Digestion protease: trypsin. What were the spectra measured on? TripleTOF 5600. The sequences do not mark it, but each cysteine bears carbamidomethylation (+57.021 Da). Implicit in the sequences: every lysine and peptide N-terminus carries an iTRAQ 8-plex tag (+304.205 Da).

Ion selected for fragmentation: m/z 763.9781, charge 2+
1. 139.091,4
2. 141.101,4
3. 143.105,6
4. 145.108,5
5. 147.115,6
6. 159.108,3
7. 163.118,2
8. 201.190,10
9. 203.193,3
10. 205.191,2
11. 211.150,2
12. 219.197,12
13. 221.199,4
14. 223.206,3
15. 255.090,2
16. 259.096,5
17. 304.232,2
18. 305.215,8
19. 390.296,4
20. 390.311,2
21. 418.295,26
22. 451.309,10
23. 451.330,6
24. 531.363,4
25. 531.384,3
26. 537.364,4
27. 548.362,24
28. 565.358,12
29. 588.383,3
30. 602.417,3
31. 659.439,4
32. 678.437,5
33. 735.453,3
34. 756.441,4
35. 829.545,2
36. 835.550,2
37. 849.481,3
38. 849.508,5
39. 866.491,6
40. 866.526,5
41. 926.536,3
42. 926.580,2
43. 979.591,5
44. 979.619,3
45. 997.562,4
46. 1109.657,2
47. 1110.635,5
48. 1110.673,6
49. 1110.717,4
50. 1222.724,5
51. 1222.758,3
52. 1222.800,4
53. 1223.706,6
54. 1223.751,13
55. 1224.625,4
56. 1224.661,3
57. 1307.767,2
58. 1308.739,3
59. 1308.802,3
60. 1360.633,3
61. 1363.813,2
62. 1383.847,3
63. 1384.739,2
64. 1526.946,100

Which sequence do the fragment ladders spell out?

With a charge of 2+, the precursor at m/z 763.9781 amounts to 1525.942 Da as a neutral molecule.

The y-ion series, read from the C-terminus, with a start of 19.018 (water plus a proton):
y1 451.309: +432.291 = K(+304.21)
y2 548.362: +97.053 = P
y? 849.508: +301.146 = a gap that this step does not resolve
y? 1109.657: +260.149 = a gap, perhaps F + L/I
Last y ion to MH+: 417.29 = L/I with the terminal +304.21

From a start of one proton (1.007), the b ions read from the N-terminal end:
b1 418.295: +417.288 = L/I with the terminal +304.21
b2 565.358: +147.063 = F
b3 678.437: +113.079 = L/I
b4 735.453: +57.016 = G
b6 979.591: +244.138 = a gap, perhaps F + P, or L/I + M
Beyond the last b ion, up to the whole peptide (MH+, less water): 529.35 = a gap, perhaps K(+304.21) + P

Partial sequence: LFLG[244.138 Da]PK. Leu and Ile weigh the same, so both are written L.

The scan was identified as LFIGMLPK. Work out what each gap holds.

244.138 Da is ML, whose residues add up to 244.125.
The peptide's calculated mass is 1525.952 Da.

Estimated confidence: very strong, 99%
Annotated peaks: y1 +K 451.309, y2 +P 548.362, y5 +GML 849.508, y7 +FI 1109.657, b1 +L 418.295, b2 +F 565.358, b3 +I 678.437, b4 +G 735.453, b5 +M 866.526, b6 +L 979.591, a1 390.296, a2 537.364, precursor 1526.946